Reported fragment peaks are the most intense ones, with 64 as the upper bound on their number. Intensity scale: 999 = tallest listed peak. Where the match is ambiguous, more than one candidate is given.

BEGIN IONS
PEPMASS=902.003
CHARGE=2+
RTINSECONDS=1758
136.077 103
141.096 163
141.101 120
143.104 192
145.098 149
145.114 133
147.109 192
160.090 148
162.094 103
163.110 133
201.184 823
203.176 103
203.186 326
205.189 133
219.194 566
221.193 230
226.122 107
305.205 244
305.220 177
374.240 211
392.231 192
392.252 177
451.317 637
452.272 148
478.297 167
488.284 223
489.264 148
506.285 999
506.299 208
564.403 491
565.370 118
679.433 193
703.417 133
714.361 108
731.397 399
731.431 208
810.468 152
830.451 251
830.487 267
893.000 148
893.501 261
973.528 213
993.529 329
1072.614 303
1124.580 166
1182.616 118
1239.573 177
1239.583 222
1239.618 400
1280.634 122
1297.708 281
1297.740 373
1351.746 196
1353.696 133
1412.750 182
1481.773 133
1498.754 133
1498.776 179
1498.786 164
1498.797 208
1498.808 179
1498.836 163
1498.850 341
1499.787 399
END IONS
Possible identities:
- [iTRAQ8plex]-SNPQVYMDIK[iTRAQ8plex] | confident, 99%
PTMs: an iTRAQ 8-plex tag on the N-terminus and an iTRAQ 8-plex tag on K10
Elemental formula: C66[13C]14H131N19[15N]2O23S
Calculated monoisotopic mass: 1801.9858 Da
Residues the ladder does not order: P3-Q4
Peak labels: 136.077 -> immonium Y, 392.252 -> b1, 451.317 -> y1, 478.297 -> a2, 488.284 -> b2-H2O, 489.264 -> b2-NH3, 506.285 -> b2, 564.403 -> y2, 679.433 -> y3, 714.361 -> b4-NH3, 731.397 -> b4, 810.468 -> y4, 893.000 -> prec-H2O(2+), 893.501 -> prec-NH3(2+), 973.528 -> y5, 993.529 -> b6, 1072.614 -> y6, 1124.580 -> b7, 1239.583 -> b8, 1297.708 -> y8

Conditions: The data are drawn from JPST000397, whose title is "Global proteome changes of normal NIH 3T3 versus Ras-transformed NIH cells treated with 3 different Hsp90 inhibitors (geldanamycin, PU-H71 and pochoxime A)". The sample was sourced from Mus musculus. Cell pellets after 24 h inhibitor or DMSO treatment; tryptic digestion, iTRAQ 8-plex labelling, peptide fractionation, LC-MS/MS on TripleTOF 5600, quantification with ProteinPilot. Sample conditions: material: cultured fibroblast cells; time: 24 h treatment; medium: DMEM with 10% fetal bovine serum; mixed in run: normal NIH-3T3 and Ras-transformed NIH-3T3 cells treated with vehicle (DMSO), geldanamycin, PU-H71 or pochoxime A. The digestion used trypsin. What were the spectra measured on? TripleTOF 5600.